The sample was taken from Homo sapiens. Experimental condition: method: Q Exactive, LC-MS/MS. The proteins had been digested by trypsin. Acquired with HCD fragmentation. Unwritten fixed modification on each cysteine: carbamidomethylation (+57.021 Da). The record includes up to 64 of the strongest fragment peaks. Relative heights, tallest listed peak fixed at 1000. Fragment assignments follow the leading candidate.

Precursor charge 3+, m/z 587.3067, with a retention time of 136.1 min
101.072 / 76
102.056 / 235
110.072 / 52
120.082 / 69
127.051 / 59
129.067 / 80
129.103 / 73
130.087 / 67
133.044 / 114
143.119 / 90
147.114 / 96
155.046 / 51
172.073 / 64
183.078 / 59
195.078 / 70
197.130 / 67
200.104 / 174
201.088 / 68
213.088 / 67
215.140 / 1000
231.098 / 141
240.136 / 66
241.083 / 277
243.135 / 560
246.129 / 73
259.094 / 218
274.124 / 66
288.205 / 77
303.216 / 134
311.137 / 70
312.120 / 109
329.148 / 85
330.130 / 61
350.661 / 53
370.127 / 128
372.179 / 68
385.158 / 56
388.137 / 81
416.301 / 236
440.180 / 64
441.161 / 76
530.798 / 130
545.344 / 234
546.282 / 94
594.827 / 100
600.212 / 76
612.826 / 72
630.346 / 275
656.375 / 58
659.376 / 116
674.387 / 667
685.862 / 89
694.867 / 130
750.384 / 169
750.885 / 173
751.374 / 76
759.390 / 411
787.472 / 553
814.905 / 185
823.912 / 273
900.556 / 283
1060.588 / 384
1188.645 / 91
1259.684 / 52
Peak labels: 101.07: imm(Q) | 102.06: imm(E) | 129.10: y(1)-H2O | 130.09: y(1)-NH3 | 133.04: imm(C(cam)) | 147.11: y(1) | 183.08: int(EA-H2O) | 200.10: int(AQ) | 201.09: int(EA) | 215.14: a(2) | 231.10: int(Q[+0.9840]E-CO) | 241.08: int(Q[+0.9840]E-H2O) | 243.14: b(2) | 246.13: int(CL-CO) | 259.09: int(Q[+0.9840]E) | 274.12: int(CL) | 303.22: y(2) | 311.14: int(EAQ-H2O) | 312.12: int(EEA-H2O) | 329.15: int(EAQ) | 330.13: int(EEA) | 370.13: int(Q[+0.9840]EE-H2O) | 372.18: b(3) | 388.14: int(Q[+0.9840]EE) | 416.30: y(3) | 530.80: y(8)(2+) | 545.34: y(4) | 594.83: y(9)(2+) | 630.35: y(10)(2+) | 656.38: y(5)-H2O | 674.39: y(5) | 685.86: y(11)-H2O(2+) | 694.87: y(11)(2+) | 750.38: y(12)-H2O(2+) | 750.89: y(12)-H2O(2+) 13C | 759.39: y(12)(2+) | 787.47: y(6) | 814.91: y(13)-H2O(2+) | 823.91: y(13)(2+) | 900.56: y(7) | 1060.59: y(8) | 1188.65: y(9) | 1259.68: y(10)
Candidate: IQ[+0.9840]EEAQCLIEELRK - 99%
Theoretical neutral mass: 1758.8822 Da
Error: +9.1 ppm
Share of listed intensity explained: 85%
Backbone bonds with an ion: 13 of 13
Protein's organism: Homo sapiens
Residues whose order the peaks leave open: none